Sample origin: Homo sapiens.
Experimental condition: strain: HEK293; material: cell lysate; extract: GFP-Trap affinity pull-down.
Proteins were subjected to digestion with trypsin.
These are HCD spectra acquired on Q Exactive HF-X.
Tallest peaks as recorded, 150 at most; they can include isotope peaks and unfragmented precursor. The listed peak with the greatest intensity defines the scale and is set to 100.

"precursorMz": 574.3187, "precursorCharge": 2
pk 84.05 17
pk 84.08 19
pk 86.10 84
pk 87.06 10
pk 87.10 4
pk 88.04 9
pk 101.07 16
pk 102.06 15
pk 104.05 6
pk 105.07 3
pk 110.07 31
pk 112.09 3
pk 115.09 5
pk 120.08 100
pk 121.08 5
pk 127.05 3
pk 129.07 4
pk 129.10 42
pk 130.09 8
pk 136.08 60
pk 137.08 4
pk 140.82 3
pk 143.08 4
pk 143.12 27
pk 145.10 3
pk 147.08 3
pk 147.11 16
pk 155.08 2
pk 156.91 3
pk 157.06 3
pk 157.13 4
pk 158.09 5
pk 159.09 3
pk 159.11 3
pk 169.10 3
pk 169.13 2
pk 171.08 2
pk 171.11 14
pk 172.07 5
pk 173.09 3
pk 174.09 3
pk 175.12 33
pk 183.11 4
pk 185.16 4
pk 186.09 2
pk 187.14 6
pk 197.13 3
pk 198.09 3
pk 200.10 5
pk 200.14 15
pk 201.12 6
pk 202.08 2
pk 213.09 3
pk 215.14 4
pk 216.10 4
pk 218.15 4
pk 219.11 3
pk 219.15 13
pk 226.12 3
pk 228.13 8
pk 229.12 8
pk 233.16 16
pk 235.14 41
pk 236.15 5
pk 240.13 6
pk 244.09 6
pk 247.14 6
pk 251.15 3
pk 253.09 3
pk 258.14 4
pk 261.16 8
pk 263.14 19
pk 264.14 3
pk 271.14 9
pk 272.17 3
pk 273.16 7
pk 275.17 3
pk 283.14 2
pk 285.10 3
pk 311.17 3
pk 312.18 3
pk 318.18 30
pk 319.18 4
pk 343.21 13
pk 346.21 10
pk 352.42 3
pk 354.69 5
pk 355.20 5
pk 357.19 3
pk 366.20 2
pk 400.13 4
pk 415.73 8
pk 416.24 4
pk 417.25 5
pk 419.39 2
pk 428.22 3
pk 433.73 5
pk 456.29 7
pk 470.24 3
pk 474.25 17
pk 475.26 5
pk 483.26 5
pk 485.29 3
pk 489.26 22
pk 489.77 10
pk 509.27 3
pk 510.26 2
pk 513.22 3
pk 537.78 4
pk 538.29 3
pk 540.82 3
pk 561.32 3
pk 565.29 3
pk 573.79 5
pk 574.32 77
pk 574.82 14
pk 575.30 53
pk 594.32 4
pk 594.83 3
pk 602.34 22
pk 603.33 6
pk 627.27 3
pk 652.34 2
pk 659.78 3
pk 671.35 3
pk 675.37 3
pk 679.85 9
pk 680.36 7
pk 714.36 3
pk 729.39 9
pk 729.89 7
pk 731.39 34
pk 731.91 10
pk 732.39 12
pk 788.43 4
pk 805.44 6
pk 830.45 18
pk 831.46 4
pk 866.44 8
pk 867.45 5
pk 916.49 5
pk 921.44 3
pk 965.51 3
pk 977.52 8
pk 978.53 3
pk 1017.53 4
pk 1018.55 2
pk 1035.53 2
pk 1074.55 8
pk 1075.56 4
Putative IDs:
1. GLFVEKMPAR [0.99]
PTMs: none
Formula: C52H86N14O13S
Monoisotopic mass: 1146.6219 Da
Mass error: +0.8 ppm
Intensity explained: 51%
Taxon: Homo sapiens
Precursor neutral mass: 1146.623 Da
Ion assignments: 84.05 imm. E-H2O; 84.08 imm. K-NH3; 86.10 imm. L/I; 87.10 imm. L/I M+1; 102.06 imm. E; 104.05 imm. M; 112.09 imm. R-NH3; 120.08 imm. F; 121.08 imm. F M+1; 143.12 a2; 158.09 y1-NH3; 169.10 int PA; 171.11 b2; 175.12 y1; 201.12 int VE-CO; 219.15 int FV-CO; 229.12 int VE; 233.16 int LF-CO; 240.13 int EK-H2O; 247.14 int FV; 258.14 int EK; 261.16 int LF; 318.18 b3; 319.18 b3 M+1; 343.21 y3; 366.20 y6^2; 415.73 y7^2; 416.24 y7^2 M+1; 417.25 b4; 474.25 y4; 475.26 y4 M+1; 489.26 y8^2; 489.77 y8^2 M+1; 574.32 p^2; 574.82 p^2 M+1; 602.34 y5; 714.36 y6-NH3; 731.39 y6; 732.39 y6 M+1; 830.45 y7; 831.46 y7 M+1; 977.52 y8; 978.53 y8 M+1
Probably mixed in: VYVGNLGTGAGKGELER/3 at m/z 573.97, with 263.14 b2; 788.43 y7; 916.49 y9; 1017.53 y10; 1074.55 y11